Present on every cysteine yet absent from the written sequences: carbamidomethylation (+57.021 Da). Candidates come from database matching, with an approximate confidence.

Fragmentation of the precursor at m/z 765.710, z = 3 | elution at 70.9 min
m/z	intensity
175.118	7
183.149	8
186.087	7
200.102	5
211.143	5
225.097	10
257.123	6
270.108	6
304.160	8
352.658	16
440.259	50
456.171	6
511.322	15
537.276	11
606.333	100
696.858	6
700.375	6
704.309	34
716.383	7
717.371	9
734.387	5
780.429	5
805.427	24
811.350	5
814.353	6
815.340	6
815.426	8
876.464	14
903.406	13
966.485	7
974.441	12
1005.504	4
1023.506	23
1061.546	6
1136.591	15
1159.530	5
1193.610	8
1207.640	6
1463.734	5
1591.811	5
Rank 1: KPLTAPGDGEGLGQAAQPS[+79.9663]PPAR
Estimated confidence: 99%
Next best: n/a
Modified residues: phosphorylation on S19 | Intensity explained: 85% | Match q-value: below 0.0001
Fragment assignments:
ion	m/z
y6-98	606.333
y4	440.259
y6	704.309
y8-98	805.427
b11	1023.506
y6(2+)	352.658
b5	511.322
b12	1136.591
y9-98	876.464
y8	903.406
y9	974.441
int(PL-28)	183.149
b13	1193.610
b10	966.485
int(GQ)	186.087
y1	175.118
b15(2+)	696.858
y11-98	1061.546
int(PGD)	270.108
y7-18	814.353
int(PGDGE)	456.171
y7-17	815.340
int(GQA)	257.123
int(PL)	211.143
y7-98	734.387
y11	1159.530
b17	1591.811
int(QA)	200.102
b16	1463.734
b11-18	1005.504

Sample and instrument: The study covers Macaca mulatta and Rattus norvegicus. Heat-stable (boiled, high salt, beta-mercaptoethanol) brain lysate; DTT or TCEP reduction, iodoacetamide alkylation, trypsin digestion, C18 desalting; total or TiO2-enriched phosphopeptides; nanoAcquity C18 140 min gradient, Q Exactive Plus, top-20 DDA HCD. Proteolysis was carried out with trypsin.